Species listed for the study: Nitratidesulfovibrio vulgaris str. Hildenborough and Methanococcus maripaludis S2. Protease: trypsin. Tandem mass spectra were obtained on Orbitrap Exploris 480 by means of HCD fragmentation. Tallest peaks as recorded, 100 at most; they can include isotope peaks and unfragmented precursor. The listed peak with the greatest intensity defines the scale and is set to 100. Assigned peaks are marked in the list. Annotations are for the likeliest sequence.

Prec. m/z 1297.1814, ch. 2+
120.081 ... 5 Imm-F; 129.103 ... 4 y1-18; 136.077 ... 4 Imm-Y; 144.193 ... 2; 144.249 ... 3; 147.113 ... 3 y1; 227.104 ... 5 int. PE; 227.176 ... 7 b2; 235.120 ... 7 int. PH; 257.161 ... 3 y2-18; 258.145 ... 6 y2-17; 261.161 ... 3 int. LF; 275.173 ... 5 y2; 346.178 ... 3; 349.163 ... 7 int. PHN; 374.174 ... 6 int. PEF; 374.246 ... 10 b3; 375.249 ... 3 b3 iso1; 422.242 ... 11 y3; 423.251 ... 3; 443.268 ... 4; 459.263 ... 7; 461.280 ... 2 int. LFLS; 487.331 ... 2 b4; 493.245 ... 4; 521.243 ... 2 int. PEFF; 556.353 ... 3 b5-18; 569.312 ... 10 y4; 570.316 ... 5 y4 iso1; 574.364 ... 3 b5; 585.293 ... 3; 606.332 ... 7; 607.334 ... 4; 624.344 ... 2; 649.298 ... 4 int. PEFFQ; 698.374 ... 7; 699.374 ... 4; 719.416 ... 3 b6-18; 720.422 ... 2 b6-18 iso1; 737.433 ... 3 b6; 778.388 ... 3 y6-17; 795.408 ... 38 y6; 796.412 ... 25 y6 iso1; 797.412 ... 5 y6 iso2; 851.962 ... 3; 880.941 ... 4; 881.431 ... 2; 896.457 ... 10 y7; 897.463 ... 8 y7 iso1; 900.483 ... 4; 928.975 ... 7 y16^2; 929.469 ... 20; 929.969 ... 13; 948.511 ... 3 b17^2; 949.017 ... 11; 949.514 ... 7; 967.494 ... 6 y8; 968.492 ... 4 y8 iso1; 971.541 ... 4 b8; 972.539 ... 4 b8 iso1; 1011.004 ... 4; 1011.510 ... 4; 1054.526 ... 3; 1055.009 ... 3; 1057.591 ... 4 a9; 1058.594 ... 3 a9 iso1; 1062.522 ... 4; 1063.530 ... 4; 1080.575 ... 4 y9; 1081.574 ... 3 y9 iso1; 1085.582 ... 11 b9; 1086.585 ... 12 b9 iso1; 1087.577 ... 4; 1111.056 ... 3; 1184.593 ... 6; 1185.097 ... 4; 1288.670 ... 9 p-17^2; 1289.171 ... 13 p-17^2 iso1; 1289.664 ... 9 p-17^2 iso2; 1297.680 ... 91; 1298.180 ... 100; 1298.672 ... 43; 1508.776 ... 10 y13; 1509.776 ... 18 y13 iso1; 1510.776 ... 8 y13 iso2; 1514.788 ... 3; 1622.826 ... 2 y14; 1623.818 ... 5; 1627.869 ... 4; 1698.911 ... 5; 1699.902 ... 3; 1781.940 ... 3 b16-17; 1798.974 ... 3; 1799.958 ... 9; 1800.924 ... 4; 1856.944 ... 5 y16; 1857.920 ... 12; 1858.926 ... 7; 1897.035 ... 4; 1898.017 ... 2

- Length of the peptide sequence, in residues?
  A total of 22 residues.

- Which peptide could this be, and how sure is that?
  LLFLSYPHNPTTELATPEFFQK
Certainty: secure

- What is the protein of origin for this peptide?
  Aminotransferase (DVU_0891, Q72DN8, Nitratidesulfovibrio vulgaris), residues 170 to 191.

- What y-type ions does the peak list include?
  y1, y2, y3, y4, y6, y7, y8, y9, y13, y14 and y16.

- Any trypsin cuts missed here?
  The peptide contains none.

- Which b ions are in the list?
  b2, b3, b4, b5, b6, b8, b9 and b17.